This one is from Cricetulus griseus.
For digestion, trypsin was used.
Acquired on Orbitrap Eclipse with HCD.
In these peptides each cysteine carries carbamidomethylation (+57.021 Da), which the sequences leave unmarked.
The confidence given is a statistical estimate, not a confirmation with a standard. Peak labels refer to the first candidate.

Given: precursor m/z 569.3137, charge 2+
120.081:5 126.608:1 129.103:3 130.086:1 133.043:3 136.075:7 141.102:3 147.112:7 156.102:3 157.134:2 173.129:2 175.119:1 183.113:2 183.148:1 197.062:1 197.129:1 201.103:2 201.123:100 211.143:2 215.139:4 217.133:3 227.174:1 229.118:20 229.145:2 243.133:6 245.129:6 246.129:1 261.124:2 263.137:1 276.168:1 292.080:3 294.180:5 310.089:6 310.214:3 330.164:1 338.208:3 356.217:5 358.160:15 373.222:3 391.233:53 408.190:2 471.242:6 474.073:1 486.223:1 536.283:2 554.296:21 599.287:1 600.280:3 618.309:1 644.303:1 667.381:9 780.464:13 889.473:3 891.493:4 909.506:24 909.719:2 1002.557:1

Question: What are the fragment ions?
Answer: y1 (147.112), y2 (294.180), y3 (391.233), y4 (554.296), y5 (667.381), y6 (780.464), y7 (909.506), b2 (229.118), b3 (358.160), b4 (471.242), y1-H2O (129.103), y1-NH3 (130.086), y2-H2O (276.168), y3-H2O (373.222), y4-H2O (536.283), y7-H2O (891.493), a2 (201.123), a3 (330.164), int. IE-CO (215.139), int. PF-CO (217.133), int. LL (227.174), int. IE (243.133), int. PF (245.129), int. YP (261.124), int. IEL-H2O (338.208), int. IEL (356.217), int. YPF (408.190), immonium F (120.081), immonium Y (136.075)

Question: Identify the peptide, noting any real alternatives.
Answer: DIELLYPFK, near certain, 99%